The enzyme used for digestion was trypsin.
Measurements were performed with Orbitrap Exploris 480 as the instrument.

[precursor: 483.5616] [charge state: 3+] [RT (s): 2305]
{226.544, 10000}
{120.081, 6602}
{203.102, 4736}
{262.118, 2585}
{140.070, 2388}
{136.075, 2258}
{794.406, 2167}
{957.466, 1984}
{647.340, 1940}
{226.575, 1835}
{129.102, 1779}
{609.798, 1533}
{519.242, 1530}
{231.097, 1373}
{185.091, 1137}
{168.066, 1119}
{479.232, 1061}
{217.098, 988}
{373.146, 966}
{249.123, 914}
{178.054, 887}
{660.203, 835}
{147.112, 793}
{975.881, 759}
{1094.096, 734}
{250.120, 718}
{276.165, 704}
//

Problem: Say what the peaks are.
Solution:
147.112	y1 +K
519.242	y4 +ENE
647.340	y5 +K
794.406	y6 +F
957.466	y7 +Y
479.232	y7++
609.798	y9++ +FN
231.097	b2 +TE
129.102	y1-H2O
203.102	a2
262.118	internal-FN
120.081	immonium F
136.075	immonium Y

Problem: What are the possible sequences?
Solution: TEFNYFKENEK
Confidence: 99%
Other candidates: none

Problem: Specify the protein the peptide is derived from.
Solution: Peptide ABC transporter substrate-binding protein (JM64_06400, A0A172T3M8, Fervidobacterium pennivorans), residues 278 to 288; number of other genes with the same peptide: 3.

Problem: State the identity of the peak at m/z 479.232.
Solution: The peak at m/z 479.232 is the ion y7++, which here means the last 7 residues (YFKENEK), charge 2+.